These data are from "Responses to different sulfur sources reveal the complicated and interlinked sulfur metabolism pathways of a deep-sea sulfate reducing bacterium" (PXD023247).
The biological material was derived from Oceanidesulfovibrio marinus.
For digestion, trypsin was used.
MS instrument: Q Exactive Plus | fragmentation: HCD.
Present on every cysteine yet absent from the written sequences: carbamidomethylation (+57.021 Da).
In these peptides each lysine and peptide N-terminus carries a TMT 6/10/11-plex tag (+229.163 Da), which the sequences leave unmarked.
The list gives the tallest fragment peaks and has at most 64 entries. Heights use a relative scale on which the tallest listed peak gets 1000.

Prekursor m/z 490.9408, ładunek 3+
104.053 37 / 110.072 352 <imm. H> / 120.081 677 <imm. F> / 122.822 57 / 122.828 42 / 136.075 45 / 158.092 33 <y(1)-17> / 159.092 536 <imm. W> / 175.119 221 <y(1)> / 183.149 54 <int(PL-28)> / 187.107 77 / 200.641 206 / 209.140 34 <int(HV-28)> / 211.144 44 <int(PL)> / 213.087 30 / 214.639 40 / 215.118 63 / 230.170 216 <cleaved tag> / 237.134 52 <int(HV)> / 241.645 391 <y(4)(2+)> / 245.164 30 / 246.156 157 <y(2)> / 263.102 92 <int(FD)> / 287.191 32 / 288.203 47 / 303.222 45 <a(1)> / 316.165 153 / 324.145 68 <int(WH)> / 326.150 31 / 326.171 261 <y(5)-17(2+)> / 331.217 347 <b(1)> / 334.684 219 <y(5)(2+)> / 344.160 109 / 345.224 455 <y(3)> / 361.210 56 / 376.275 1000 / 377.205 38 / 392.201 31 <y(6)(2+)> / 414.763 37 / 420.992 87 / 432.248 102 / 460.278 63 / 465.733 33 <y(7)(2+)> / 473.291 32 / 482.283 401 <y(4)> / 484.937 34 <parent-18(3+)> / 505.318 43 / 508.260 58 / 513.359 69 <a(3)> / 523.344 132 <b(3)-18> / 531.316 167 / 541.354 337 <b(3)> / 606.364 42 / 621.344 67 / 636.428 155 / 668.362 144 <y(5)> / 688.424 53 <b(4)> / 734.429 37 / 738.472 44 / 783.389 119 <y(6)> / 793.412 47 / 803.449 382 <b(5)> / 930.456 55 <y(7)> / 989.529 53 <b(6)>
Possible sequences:
* TPLFDWHVAR	very strong, 99%
PTMs: only the fixed ones
Intensity explained: 66%
Protein: aminomethyltransferase (gcvT, A0A6P1ZJM9)
Protein positions: 7-16
Precursor neutral mass: 1469.801 Da